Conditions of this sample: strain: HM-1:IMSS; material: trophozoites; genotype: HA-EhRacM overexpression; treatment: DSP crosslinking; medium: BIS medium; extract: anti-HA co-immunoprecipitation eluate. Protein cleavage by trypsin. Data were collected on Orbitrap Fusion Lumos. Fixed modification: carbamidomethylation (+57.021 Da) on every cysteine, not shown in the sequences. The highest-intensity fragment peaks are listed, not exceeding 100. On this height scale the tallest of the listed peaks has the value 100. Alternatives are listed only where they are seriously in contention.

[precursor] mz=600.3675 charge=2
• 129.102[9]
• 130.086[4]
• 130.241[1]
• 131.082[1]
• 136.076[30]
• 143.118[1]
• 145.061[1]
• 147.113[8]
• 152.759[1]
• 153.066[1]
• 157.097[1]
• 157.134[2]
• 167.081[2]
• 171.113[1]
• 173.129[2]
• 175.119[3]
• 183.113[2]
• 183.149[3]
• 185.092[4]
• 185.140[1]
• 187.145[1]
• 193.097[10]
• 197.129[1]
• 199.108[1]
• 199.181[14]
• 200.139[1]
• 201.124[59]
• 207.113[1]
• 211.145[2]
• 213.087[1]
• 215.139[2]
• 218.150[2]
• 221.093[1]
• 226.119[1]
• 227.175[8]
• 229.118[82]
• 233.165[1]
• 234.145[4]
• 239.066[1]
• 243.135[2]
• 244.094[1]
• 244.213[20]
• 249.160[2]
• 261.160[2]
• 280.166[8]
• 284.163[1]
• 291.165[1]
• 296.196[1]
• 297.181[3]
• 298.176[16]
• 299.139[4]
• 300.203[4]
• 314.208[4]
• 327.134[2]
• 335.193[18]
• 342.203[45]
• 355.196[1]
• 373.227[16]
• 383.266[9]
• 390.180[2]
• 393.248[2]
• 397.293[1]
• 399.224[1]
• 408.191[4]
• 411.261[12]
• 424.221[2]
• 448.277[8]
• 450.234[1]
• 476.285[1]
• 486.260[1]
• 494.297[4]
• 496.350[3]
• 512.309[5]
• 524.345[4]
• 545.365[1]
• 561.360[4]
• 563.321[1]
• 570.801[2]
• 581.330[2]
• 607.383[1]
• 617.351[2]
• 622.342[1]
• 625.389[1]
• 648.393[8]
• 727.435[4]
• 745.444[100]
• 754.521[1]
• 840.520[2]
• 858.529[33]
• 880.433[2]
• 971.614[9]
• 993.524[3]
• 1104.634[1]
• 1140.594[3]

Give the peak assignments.
147.113 y1, 234.145 y2, 335.193 y3, 448.277 y4, 561.360 y5, 648.393 y6, 745.444 y7, 373.227 y7++, 858.529 y8, 971.614 y9, 229.118 b2, 342.203 b3, 129.102 y1-H2O, 130.086 y1-NH3, 727.435 y7-H2O, 840.520 y8-H2O, 201.124 a2, 314.208 a3, 157.097 int PS-CO, 167.081 int PS-H2O, 183.149 int IP-CO, 185.092 int PS, 187.145 int IT-CO, 197.129 int IT-H2O, 199.181 int LI-CO, 211.145 int IP, 215.139 int IT, 227.175 int LI, 280.166 int IPS-H2O, 298.176 int IPS, 411.261 int IIPS, 512.309 int PSLIT

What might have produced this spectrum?
  DLIIPSLITSK (0.99)